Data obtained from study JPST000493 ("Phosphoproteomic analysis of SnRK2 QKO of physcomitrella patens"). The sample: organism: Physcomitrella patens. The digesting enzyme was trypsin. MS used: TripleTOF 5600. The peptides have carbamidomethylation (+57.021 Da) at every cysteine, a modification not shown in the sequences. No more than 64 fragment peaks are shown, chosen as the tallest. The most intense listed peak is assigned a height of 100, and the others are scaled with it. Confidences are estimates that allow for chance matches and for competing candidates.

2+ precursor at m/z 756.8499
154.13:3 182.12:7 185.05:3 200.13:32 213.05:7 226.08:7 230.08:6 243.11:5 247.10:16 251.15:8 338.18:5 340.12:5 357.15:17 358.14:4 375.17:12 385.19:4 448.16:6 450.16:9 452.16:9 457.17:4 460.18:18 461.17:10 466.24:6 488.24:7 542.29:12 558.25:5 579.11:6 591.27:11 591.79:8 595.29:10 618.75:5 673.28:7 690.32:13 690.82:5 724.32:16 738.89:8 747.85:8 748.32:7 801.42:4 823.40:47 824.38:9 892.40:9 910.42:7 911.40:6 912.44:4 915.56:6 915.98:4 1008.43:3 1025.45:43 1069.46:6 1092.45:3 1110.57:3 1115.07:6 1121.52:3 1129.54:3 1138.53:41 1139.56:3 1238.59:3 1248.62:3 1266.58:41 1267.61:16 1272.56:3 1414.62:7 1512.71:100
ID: HLSQEEVSDLQNN (99%)
Calculated monoisotopic mass: 1511.6852 Da
Error: +0.0 ppm
Explained intensity: 42%
Observed mass: 1511.685 Da
Termini: one end was not made by the enzyme
Residues whose order the peaks leave open: H1-L2
Peak labels:
154.13 3 ?
182.12 7 ?
185.05 3 ?
200.13 32 ?
213.05 7 ?
226.08 7 ?
230.08 6 y2-NH3
243.11 5 ?
247.10 16 y2
251.15 8 b2
338.18 5 b3
340.12 5 ?
357.15 17 ?
358.14 4 y3-NH3
375.17 12 y3
385.19 4 ?
448.16 6 ?
450.16 9 ?
452.16 9 ?
457.17 4 ?
460.18 18 ?
461.17 10 ?
466.24 6 b4
488.24 7 y4
542.29 12 ?
558.25 5 ?
579.11 6 ?
591.27 11 ?
591.79 8 ?
595.29 10 b5
618.75 5 ?
673.28 7 y6-NH3
690.32 13 ?
690.82 5 b12 2+
724.32 16 b6
738.89 8 ?
747.85 8 p-H2O 2+
748.32 7 ?
801.42 4 ?
823.40 47 b7
824.38 9 ?
892.40 9 ?
910.42 7 b8
911.40 6 ?
912.44 4 ?
915.56 6 ?
915.98 4 ?
1008.43 3 b9-NH3
1025.45 43 b9
1069.46 6 ?
1092.45 3 ?
1110.57 3 ?
1115.07 6 ?
1121.52 3 b10-NH3
1129.54 3 ?
1138.53 41 b10
1139.56 3 ?
1238.59 3 a11
1248.62 3 ?
1266.58 41 b11
1267.61 16 ?
1272.56 3 ?
1414.62 7 ?
1512.71 100 ?